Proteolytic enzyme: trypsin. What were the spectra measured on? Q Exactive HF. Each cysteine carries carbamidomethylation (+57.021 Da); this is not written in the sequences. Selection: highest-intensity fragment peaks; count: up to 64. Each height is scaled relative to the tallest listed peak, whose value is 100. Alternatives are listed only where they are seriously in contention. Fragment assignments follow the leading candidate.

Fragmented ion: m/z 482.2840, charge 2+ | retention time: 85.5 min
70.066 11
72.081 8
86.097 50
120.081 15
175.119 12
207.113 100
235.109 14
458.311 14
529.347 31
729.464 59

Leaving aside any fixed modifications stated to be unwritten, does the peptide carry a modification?
No, none to report.

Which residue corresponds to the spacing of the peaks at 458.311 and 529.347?
Delta = 71.036; match: alanine (A) (residue mass 71.037).

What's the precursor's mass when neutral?
962.553 Da, calculated as (m/z − 1.00728) × 2.

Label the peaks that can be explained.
[(175.12, "y1"), (458.31, "y4"), (529.35, "y5"), (729.46, "y7"), (235.11, "b2"), (207.11, "a2"), (86.10, "imm. L/I"), (120.08, "imm. F")]

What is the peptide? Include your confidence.
SFSLAGLLR
Match confidence: almost certain
Not ruled out: nothing close

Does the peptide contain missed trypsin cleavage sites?
There are none.